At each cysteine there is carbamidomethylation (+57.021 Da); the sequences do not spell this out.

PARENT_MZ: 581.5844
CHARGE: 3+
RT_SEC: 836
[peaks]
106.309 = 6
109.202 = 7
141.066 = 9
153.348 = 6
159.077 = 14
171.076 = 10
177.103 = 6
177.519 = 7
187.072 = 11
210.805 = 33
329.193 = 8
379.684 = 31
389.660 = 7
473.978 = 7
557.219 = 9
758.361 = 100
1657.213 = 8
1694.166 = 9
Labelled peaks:
758.361  y7
379.684  y7++
159.077  a2
187.072  b2
171.076  P(+15.99)G internal
557.219  b6
329.193  y3
Matches:
  GEP(+15.99)GSP(+15.99)GENGAP(+15.99)GQMGPR | long shot
Precursor neutral mass: 1741.731 Da

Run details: The sample was sourced from Homo sapiens. Sample conditions: material: brain microvessels; extract: tryptic peptides (FASP). The sample was digested using trypsin. Precursors were fragmented using HCD; instrument: Q Exactive HF.